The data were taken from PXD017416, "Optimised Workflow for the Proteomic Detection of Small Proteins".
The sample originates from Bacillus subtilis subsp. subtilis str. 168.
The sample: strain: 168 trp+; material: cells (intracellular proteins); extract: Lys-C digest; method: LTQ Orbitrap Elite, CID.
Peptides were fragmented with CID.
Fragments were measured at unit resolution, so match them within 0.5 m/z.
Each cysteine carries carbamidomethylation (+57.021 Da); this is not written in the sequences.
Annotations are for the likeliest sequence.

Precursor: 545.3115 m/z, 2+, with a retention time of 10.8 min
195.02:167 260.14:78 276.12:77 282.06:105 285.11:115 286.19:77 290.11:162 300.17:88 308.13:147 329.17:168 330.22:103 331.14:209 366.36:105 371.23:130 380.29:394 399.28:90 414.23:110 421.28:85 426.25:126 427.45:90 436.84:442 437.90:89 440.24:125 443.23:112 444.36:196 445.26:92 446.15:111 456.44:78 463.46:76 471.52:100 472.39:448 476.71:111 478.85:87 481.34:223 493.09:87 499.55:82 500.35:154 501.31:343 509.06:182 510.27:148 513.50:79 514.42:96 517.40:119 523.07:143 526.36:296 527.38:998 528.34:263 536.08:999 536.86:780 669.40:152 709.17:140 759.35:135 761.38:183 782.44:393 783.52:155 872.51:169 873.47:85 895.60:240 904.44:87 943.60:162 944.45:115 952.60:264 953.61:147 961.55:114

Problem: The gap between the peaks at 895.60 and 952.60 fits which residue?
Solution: With a residue mass of 57.02, glycine (G) matches the gap of 57.00.

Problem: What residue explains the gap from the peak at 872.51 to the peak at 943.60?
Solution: The residue matching the gap of 71.09 is alanine (A), residue mass 71.04.

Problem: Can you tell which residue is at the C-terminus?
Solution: Lysine, symbol K.

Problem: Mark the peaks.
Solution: 331.14 is y3 +LAK, 669.40 is y6 +NSH, 782.44 is y7 +L, 895.60 is y8 +I, 952.60 is y9 +G, 195.02 is b2 +HG, 308.13 is b3 +I, 421.28 is b4 +L, 759.35 is b7 +NSH, 380.29 is b7^2, 872.51 is b8 +L, 436.84 is b8^2, 943.60 is b9 +A, 472.39 is b9^2, 290.11 is b3-H2O, 517.40 is b5-H2O, 463.46 is b9-H2O^2, 536.08 is p-H2O^2, 783.52 is y7 iso1, 873.47 is b8 iso1, 944.45 is b9 iso1, 953.61 is y9 iso1

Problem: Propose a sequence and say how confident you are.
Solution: HGILNSHLAK
Assignment confidence: high

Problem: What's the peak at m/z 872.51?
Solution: The peak at m/z 872.51 is b8: the first 8 residues (HGILNSHL), charge 1+.

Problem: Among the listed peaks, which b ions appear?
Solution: b2, b3, b4, b7, b8 and b9.